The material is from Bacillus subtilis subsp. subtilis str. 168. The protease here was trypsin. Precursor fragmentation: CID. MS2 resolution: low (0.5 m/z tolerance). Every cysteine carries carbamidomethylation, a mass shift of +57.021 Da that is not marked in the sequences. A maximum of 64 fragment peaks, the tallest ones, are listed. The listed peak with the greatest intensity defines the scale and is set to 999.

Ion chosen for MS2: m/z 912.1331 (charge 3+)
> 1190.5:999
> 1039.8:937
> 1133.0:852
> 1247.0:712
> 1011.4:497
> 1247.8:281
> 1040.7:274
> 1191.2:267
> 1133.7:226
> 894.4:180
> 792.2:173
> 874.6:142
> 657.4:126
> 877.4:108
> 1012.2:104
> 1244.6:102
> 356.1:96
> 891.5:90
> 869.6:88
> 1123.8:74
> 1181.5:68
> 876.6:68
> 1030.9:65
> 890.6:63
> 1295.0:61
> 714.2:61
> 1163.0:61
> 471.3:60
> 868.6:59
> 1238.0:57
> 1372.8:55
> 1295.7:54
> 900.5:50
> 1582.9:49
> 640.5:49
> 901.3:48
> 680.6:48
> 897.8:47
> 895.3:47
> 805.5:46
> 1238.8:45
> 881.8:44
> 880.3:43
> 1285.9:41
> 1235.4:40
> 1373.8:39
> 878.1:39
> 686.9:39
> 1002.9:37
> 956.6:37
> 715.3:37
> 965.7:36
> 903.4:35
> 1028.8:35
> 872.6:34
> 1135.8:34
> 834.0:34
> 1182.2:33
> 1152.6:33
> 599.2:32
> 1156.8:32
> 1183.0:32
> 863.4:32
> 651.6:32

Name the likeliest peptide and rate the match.
NKIDWGPVNQPISEEAFERLYTK
Confidence: 0.99

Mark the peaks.
b3 (356.1) | b4 (471.3) | b5 (657.4) | y5 (680.6) | y11++ (686.9) | b6 (714.2) | b6 M+1 (715.3) | y13++ (792.2) | y22+++ (874.6) | y7 (956.6) | y17++ (1011.4) | y18++ (1039.8) | y19++ (1133.0) | b10 (1152.6) | y20++ (1190.5) | b21++ (1244.6) | y21++ (1247.0) | y11 (1372.8) | y11 M+1 (1373.8) | y13 (1582.9)

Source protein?
Phosphoenolpyruvate carboxykinase (ATP) (pckA, P54418), residues 71 to 93.

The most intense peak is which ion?
The peak at m/z 1190.5 is y20++: the last 20 residues (DWGPVNQPISEEAFERLYTK), charge 2+.